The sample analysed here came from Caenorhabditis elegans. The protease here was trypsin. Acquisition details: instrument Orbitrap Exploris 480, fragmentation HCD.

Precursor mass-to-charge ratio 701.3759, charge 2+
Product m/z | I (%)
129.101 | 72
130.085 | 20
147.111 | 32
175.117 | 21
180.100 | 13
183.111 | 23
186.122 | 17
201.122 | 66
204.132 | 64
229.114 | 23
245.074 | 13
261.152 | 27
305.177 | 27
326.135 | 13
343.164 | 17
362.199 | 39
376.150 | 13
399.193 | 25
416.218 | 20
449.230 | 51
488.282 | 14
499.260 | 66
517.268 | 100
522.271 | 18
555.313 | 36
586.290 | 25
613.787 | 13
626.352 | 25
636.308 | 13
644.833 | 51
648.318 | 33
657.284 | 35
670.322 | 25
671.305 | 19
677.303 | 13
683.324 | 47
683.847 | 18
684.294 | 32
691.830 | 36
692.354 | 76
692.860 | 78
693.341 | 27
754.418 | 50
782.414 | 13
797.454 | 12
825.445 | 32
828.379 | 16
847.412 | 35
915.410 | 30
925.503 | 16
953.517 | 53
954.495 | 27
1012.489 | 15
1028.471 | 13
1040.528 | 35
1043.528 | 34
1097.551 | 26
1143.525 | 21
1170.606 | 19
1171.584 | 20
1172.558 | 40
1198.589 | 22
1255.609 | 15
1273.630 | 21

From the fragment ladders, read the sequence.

For the precursor at m/z 701.3759 in charge state 2+, the neutral mass is 1400.737 Da.

y fragments, read from the C-terminus, starting with one water and one proton (19.018):
y1 147.111: +128.093 = K
y2 204.132: +57.021 = G
y3 305.177: +101.045 = T
y4 362.199: +57.022 = G
y5 449.230: +87.031 = S
y7 648.318: +199.088 = a gap that fits A + Q (order open)
y9 847.412: +199.094 = a gap that fits A + Q (order open)
From the last y ion up to MH+: 554.33 = a stretch that the mass alone does not identify

b series, N-terminal end first, starting from the mass of a proton (1.007):
b 343.164: +342.157 = a stretch that the mass alone does not identify
b 555.313: +212.149 = a gap that fits L/I + V (order open)
b 626.352: +71.039 = A
b 754.418: +128.066 = Q
b 825.445: +71.027 = A
b 953.517: +128.072 = Q
b 1097.551: +144.034 = a gap that fits G + S (order open)
b 1198.589: +101.038 = T
b 1255.609: +57.020 = G
Going from the last b ion to the whole peptide (MH+ minus water): 128.12 = K

So far the sequence reads [342.157][212.149]AQAQSGTGK, with masses in place of the unread parts.

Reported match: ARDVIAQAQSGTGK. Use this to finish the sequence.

The gap of 342.157 is ARD, calculated 342.165.
The gap of 212.149 is VI, calculated 212.152.
Whole peptide: calculated 1400.737 Da, measured 1400.737.

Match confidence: confident
Assigned peaks: precursor-NH3²⁺ (692.860), precursor-H2O²⁺ (692.354), y1-H2O (129.101), y2 (204.132), b9 (953.517), y5 (449.230), b7 (754.418), y4 (362.199), b5 (555.313), y9 (847.412), b10 (1040.528), y7 (648.318), y1 (147.111), b8 (825.445), y3 (305.177), b11 (1097.551), internal AQAQ (399.193), b6 (626.352), b12 (1198.589), y1-NH3 (130.085), a12 (1170.606), b3 (343.164), y2-H2O (186.122), a9 (925.503), b13 (1255.609), b3-NH3 (326.135), a8 (797.454)